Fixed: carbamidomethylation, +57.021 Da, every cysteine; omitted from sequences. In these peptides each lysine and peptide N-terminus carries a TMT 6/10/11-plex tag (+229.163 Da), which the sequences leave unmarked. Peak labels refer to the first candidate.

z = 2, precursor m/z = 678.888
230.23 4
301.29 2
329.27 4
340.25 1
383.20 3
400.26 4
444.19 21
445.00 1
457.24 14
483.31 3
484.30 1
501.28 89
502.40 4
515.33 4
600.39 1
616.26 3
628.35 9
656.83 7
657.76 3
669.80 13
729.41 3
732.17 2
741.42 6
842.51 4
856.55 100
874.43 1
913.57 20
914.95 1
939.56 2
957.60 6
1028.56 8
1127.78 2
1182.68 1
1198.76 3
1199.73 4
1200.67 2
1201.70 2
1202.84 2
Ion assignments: 856.55 is b6; 501.28 is y5; 444.19 is b2; 913.57 is y9; 457.24 is y9^2+; 669.80 is precursor-18^2+; 628.35 is b4; 1028.56 is y10; 741.42 is b5; 957.60 is b7; 329.27 is b1; 400.26 is y4; 502.40 is y5 iso1; 515.33 is b3; 842.51 is y8; 729.41 is y7; 483.31 is y5-18; 616.26 is y6; 383.20 is y4-17; 301.29 is a1; 939.56 is b7-18; 1182.68 is b10; 445.00 is b2 iso1
Matches:
#1 VDALLDTPAGR: 0.99
Mods: only the fixed ones
Intensity explained: 90%
Backbone bonds with an ion: 8 of 10
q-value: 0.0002
From protein: Thymus-specific serine protease (PAPYR_9586, A0ABQ8U7Y3)
Position in protein: 229-239
Taxon: Paratrimastix pyriformis
Order not fixed by the main ion series: P8-G10

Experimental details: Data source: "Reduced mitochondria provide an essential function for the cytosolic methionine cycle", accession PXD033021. Species of origin: Paratrimastix pyriformis. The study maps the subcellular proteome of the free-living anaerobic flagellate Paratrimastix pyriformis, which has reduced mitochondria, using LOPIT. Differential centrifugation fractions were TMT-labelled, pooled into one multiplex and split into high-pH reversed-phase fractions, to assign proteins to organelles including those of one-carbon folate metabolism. Experimental condition: material: cells; tmt channels: differential centrifugation subcellular fractions (LOPIT). The proteins had been digested by trypsin. The spectra come from Orbitrap Fusion, and fragmentation was by CID. MS2 resolution: low (0.5 m/z tolerance).